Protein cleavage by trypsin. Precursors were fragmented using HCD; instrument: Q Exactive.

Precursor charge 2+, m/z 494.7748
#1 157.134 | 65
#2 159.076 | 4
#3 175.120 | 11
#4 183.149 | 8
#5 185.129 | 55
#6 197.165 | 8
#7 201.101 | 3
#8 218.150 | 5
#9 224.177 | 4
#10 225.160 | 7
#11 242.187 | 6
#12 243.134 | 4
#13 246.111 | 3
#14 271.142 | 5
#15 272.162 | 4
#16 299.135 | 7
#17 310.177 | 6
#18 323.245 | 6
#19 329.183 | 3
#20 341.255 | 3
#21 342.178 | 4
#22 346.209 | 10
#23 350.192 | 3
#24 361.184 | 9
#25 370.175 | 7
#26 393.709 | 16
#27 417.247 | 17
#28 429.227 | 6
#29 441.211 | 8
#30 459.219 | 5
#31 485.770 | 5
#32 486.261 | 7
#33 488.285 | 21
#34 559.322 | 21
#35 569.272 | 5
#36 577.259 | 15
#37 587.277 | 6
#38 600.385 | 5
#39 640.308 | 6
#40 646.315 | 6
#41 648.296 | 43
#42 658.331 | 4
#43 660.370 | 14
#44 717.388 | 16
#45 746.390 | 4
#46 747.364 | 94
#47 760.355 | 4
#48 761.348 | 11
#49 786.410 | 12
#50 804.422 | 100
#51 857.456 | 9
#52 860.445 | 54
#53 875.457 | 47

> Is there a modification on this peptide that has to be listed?
No.

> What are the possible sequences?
{"KLVASEGER": "99%"}

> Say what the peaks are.
y1+ = 175.120; b2-H2O+ = 224.177; b2-NH3+ = 225.160; b2+ = 242.187; b3-H2O+ = 323.245; b3+ = 341.255; y3+ = 361.184; precursor-H2O++ = 485.770; precursor-NH3++ = 486.261; y5+ = 577.259; y6+ = 648.296; y7+ = 747.364; y8+ = 860.445

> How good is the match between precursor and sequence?
Calculated m/z: 494.7747; error: +0.1 ppm.

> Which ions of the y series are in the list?
y1, y3, y5, y6, y7 and y8.

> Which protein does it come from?
Type 2 topoisomerase subunit A (gyrA, O67108), residues 454 to 462.